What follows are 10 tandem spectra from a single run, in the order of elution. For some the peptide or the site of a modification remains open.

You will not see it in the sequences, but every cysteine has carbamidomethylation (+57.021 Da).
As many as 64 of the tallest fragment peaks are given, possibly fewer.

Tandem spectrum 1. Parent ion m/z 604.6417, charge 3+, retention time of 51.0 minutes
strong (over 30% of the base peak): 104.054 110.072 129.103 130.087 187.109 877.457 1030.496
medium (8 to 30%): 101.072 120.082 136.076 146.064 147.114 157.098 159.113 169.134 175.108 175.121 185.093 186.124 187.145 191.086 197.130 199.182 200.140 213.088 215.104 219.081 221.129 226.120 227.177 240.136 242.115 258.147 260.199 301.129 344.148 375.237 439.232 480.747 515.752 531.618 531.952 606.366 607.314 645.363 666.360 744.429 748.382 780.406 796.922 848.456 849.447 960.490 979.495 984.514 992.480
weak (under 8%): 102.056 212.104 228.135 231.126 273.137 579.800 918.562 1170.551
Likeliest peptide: MSPDEKHELVEQLQK with an M+1 precursor [high, 90%]
Calculated mass: 1809.8931 Da
Bond coverage: 4 of 14
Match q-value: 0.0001
From protein: Cation-transporting ATPase (CAALFM_C202490CA, A0A1D8PGL4)
Neutral mass: 1810.903 Da (M+1 peak)
Identified fragments: 129.103: y1-H2O | 104.054: immonium M | 130.087: y1-NH3 | 110.072: immonium H | 191.086: a2 | 147.114: y1 | 796.922: y13(2+) | 101.072: immonium Q | 258.147: y2-NH3 | 531.952: y13(3+) isotope | 219.081: b2 | 744.429: y6 | 531.618: y13(3+) | 645.363: y5 | 102.056: immonium E

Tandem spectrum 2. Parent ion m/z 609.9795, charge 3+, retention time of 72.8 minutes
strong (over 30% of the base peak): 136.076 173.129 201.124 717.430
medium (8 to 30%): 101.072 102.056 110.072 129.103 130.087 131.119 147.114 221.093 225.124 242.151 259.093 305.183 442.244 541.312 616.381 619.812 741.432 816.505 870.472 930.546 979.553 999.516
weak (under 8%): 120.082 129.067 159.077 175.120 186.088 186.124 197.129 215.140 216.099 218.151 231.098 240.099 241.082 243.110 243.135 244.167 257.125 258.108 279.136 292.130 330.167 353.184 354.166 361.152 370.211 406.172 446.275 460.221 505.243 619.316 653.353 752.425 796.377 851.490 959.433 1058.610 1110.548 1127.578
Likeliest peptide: SLEELQQEESIVHSAK with an M+1 precursor [very high, 99%]
Calculated mass: 1825.9058 Da
Bond coverage: 11 of 15
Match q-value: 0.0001
From protein: Phosphatidylinositol 4-phosphate-binding protein (GGA2, A0A1D8PCX6)
Neutral mass: 1826.917 Da (M+1 peak)
Identified fragments: 173.129: a2 | 201.124: b2 | 442.244: y4 | 147.114: y1 | 129.103: y1-H2O | 101.072: immonium Q | 305.183: y3 | 102.056: immonium E | 110.072: immonium H | 541.312: y5 | 999.516: y9 | 619.812: y11-NH3(2+) | 130.087: y1-NH3 | 741.432: y7 | 870.472: y8 | 1127.578: y10 | 619.316: y11-H2O(2+) | 330.167: b3 | 370.211: int. LQQ | 1110.548: y10-NH3 | 218.151: y2

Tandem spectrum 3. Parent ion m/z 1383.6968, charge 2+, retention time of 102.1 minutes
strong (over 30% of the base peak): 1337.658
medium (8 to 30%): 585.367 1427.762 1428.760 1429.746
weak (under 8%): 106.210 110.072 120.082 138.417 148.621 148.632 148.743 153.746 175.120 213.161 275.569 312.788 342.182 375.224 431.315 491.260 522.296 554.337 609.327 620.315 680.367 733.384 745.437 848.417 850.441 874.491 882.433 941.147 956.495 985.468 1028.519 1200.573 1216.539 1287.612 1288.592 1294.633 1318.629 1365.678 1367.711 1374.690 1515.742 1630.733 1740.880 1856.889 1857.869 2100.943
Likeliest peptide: VLLNNINQNLDN(+0.98)LSSQHDLENTTR [moderate, 65%]; alternatively VLLNNINQNLDNLSSQHDLENTTR with an M+1 precursor [very low, 10%]; alternatively VLLNNINQN(+0.98)LDNLSSQHDLENTTR [very low, 5%]
The extra dalton could be deamidation or an isotope peak.
Neutral mass: 2765.379 Da
Identified fragments, assuming the first: 175.120: y1 | 1374.690: prec-H2O(2+) | 1287.612: y11 | 733.384: y6 | 1515.742: y13 | 985.468: y8 | 1200.573: y10 | 213.161: b2 | 620.315: y5 | 848.417: y7 | 1857.869: y16 | 342.182: int. LNN | 554.337: b5 | 110.072: immonium H | 1630.733: y14 | 491.260: y4

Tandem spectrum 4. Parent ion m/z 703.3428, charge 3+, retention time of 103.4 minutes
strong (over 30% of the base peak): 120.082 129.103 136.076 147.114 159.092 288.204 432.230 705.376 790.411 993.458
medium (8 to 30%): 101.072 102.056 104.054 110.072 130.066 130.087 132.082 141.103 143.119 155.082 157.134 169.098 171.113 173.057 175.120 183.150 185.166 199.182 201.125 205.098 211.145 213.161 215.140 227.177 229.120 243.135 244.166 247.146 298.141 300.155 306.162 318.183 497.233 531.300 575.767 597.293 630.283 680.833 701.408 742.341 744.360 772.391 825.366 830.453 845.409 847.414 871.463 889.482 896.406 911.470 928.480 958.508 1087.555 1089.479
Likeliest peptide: KDEATGLGVGWPAEATDFDK with an M+1 precursor [high, 90%]
Calculated mass: 2105.9906 Da
Bond coverage: 7 of 19
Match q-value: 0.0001
From protein: Adenosine 5'-monophosphoramidase HNT1 (HNT1, Q59WG0)
Neutral mass: 2107.007 Da (M+1 peak)
Identified fragments: 159.092: immonium W | 120.082: immonium F | 993.458: y9 | 129.103: y1-H2O | 147.114: y1 | 497.233: y9(2+) | 772.391: b8 | 928.480: b10 | 896.406: y8 | 130.087: y1-NH3 | 744.360: y14-H2O(2+) | 102.056: immonium E | 871.463: b9 | 825.366: y7 | 298.141: int. PAE

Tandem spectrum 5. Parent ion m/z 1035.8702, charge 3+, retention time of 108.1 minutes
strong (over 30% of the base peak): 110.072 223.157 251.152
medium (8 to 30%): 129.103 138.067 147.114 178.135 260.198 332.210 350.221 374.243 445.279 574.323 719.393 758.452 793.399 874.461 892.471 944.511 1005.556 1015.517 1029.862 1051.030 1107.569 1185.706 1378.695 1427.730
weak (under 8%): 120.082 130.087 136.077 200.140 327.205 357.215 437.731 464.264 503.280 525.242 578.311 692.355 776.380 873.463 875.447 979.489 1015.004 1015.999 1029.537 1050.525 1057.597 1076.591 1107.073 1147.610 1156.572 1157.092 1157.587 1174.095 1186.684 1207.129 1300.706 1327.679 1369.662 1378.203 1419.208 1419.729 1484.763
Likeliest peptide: HLVNNNTVIAASGNFDHDKLADAIEANLK with an M+1 precursor [very high, 99%]
Calculated mass: 3103.5687 Da
Bond coverage: 19 of 28
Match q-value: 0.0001
From protein: Cytochrome b-c1 complex reductase subunit, mitochondrial (COR1, A0A1D8PP59)
Neutral mass: 3104.589 Da (M+1 peak)
Identified fragments: 251.152: b2 | 223.157: a2 | 110.072: immonium H | 332.210: b3-H2O | 350.221: b3 | 445.279: y4 | 1029.862: prec-NH3(3+) | 892.471: b8 | 758.452: y7 | 1427.730: y27(2+) | 374.243: y3 | 147.114: y1 | 260.198: y2 | 1378.695: y26(2+) isotope | 129.103: y1-H2O | 574.323: y5 | 944.511: y9 | 1051.030: y20(2+) isotope | 874.461: b8-H2O | 1107.569: b21-H2O(2+) | 1005.556: b9 | 719.393: y13(2+) | 793.399: b7 | 464.264: b4 | 692.355: b6 | 1050.525: y20(2+) | 130.087: y1-NH3 | 1057.597: y10 | 1378.203: y26(2+) | 503.280: b9(2+) | 120.082: immonium F | 1029.537: prec-H2O(3+) | 1076.591: b10 | 1207.129: y23(2+) | 1107.073: y21(2+) | 578.311: b5 | 357.215: y3-NH3 | 875.447: b8-NH3 | 1015.999: b19-NH3(2+) | 1015.004: y19(2+) | 437.731: b8-H2O(2+) | 776.380: b7-NH3 | 979.489: y18(2+) | 1419.208: y27-NH3(2+) | 327.205: int. LVN

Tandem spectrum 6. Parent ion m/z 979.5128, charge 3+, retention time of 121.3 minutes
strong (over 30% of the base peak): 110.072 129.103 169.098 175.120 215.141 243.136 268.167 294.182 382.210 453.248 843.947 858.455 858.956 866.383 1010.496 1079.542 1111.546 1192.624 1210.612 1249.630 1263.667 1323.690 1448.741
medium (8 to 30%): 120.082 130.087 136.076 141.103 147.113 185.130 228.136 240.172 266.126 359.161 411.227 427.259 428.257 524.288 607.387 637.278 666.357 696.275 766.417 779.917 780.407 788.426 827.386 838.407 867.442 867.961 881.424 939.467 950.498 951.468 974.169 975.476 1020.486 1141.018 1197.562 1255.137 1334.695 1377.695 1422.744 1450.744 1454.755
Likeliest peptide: KLADHGQAILCTIHQPSALIMAEFDR with an M+1 precursor [low, 60%]
Neutral mass: 2935.517 Da (M+1 peak)
Identified fragments: 1249.630: y11 | 110.072: immonium H | 175.120: y1 | 843.947: b15(2+) | 1323.690: b24(2+) | 120.082: immonium F | 428.257: b4 | 779.917: b14(2+) | 1377.695: y12 | 881.424: y7 | 411.227: b4-NH3

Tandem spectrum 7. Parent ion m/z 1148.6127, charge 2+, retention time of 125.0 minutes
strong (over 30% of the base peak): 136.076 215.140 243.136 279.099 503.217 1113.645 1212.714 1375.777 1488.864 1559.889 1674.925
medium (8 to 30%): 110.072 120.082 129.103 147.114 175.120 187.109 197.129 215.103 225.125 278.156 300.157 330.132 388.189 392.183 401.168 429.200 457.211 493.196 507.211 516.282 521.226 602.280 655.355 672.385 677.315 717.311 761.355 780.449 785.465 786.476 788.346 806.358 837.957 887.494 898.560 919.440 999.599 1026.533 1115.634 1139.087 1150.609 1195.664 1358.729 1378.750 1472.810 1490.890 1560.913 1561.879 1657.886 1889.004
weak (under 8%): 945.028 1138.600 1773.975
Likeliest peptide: ELYDVDALYVNTLIRPNGTK with an M+2 precursor [very high, 99%]
Calculated mass: 2293.1954 Da
Bond coverage: 15 of 19
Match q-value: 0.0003
From protein: Large ribosomal subunit protein uL23 (RPL25, A0A1D8PPS1)
Neutral mass: 2295.211 Da (M+2 peak)
Identified fragments: 1375.777: y12 | 136.076: immonium Y | 1113.645: y10 | 215.140: a2 | 1212.714: y11 | 279.099: int. YD | 243.136: b2 | 1674.925: y15 | 1488.864: y13 | 503.217: b4-H2O | 1559.889: y14 | 672.385: y6 | 521.226: b4 | 516.282: y5 | 806.358: b7 | 999.599: y9 | 129.103: y1-H2O | 898.560: y8 | 388.189: b3-H2O | 785.465: y7 | 493.196: int. YDVD | 1889.004: y17 | 392.183: int. LYD | 187.109: int. DV-CO | 330.132: int. DVD | 401.168: int. DVDA | 602.280: b5-H2O | 147.114: y1 | 300.157: int. DAL | 215.103: int. DV | 655.355: y6-NH3 | 919.440: b8 | 1358.729: y12-NH3 | 1026.533: y18(2+) | 788.346: b7-H2O | 1139.087: prec-NH3(2+) | 1657.886: y15-NH3 | 717.311: b6-H2O | 837.957: y15(2+) | 887.494: y16(2+) | 1195.664: y11-NH3 | 780.449: y14(2+) | 225.125: b2-H2O | 1773.975: y16 | 1138.600: prec-H2O(2+) | 945.028: y17(2+)

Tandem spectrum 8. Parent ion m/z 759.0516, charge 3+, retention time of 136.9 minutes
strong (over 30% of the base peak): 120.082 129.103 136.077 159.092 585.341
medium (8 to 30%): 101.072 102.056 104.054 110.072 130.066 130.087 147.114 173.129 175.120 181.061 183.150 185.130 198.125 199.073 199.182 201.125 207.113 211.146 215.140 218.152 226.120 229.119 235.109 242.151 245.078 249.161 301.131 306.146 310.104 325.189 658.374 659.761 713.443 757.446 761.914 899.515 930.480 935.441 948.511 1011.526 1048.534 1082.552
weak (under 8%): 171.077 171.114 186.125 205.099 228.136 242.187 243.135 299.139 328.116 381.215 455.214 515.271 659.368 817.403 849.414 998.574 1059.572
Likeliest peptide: KDEWSEMLEQVWKPEIAR with an M+1 precursor [high, 90%]
Calculated mass: 2273.1151 Da
Bond coverage: 5 of 17
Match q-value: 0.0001
From protein: Hmx1p (HMX1, Q5AB97)
Neutral mass: 2274.133 Da (M+1 peak)
Identified fragments: 585.341: y5 | 159.092: immonium W | 899.515: y7 | 102.056: immonium E | 175.120: y1 | 226.120: b2-H2O | 713.443: y6 | 101.072: immonium Q | 104.054: immonium M | 998.574: y8

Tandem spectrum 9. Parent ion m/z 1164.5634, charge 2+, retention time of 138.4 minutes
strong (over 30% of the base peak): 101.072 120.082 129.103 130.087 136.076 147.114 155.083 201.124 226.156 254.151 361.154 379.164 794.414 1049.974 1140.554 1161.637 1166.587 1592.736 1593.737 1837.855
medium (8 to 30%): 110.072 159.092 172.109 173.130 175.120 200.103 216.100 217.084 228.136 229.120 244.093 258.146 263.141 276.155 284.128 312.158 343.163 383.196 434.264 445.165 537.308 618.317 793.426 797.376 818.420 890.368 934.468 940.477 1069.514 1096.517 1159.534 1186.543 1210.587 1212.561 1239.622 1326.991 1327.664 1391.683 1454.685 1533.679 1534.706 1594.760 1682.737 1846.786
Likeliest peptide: ESIAQDYEHLAEFPFDSSIK with an M+2 precursor [moderate, 75%]
Neutral mass: 2327.112 Da (M+2 peak)
Identified fragments: 101.072: immonium Q | 136.076: immonium Y | 129.103: y1-H2O | 147.114: y1 | 1140.554: y10 | 120.082: immonium F | 130.087: y1-NH3 | 312.158: b3-H2O | 110.072: immonium H | 383.196: b4-H2O | 434.264: y4 | 1533.679: b13 | 217.084: b2 | 1069.514: y9 | 618.317: y11-H2O(2+) | 940.477: y8 | 1186.543: b10

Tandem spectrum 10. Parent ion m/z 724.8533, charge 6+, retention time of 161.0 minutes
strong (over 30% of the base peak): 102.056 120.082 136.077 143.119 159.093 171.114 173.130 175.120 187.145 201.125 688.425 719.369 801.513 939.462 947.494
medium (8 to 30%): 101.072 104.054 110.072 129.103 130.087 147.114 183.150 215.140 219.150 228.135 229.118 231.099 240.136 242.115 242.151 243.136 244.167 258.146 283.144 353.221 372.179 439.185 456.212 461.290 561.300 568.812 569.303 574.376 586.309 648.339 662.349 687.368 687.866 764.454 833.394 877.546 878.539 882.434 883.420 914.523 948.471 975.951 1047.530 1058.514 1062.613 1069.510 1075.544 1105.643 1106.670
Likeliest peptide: TLEELVELGNLETIYQTEEWGEVEDTHDVDKHDWLR with an M+3 precursor [low, 55%]
Neutral mass: 4343.076 Da (M+3 peak)
Identified fragments: 136.077: immonium Y | 187.145: a2 | 102.056: immonium E | 175.120: y1 | 159.093: immonium W | 215.140: b2 | 101.072: immonium Q | 833.394: y13(2+) | 110.072: immonium H | 975.951: y16(2+) | 586.309: b5

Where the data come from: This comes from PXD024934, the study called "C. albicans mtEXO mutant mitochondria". Biological source: Candida albicans. The sample: material: isolated mitochondria; extract: FASP trypsin digest. Digestion: trypsin. Instrument: LTQ Orbitrap Elite (fragmentation by HCD).